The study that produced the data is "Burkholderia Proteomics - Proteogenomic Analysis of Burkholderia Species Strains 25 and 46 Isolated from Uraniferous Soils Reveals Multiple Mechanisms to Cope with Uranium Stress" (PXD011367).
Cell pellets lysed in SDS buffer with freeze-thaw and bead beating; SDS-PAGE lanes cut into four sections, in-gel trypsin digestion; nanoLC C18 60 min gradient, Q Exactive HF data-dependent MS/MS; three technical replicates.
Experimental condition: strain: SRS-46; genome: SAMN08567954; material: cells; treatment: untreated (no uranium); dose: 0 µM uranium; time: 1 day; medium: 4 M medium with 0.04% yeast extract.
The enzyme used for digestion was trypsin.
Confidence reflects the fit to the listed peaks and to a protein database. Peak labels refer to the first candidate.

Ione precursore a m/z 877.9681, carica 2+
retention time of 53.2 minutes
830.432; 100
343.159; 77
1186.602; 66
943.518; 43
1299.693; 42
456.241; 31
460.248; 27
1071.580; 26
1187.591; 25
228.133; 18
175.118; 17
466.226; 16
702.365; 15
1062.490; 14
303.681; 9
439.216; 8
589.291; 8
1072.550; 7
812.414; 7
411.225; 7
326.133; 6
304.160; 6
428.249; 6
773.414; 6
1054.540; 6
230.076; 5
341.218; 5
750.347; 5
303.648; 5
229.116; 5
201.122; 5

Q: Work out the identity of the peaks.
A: 175.118 [y1]; 201.122 [int(DL-CO)]; 228.133 [b2]; 229.116 [int(DL)]; 230.076 [int(ND)]; 304.160 [y2]; 326.133 [b3-NH3]; 343.159 [b3]; 428.249 [a4]; 439.216 [b4-NH3]; 456.241 [b4]; 460.248 [y4]; 589.291 [y5]; 773.414 [y7]; 812.414 [b7]; 830.432 [y8]; 943.518 [y9]; 1054.540 [y10-NH3]; 1071.580 [y10]; 1186.602 [y11]; 1299.693 [y12]

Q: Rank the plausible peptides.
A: LNDLLDQIGALEGVER (confident)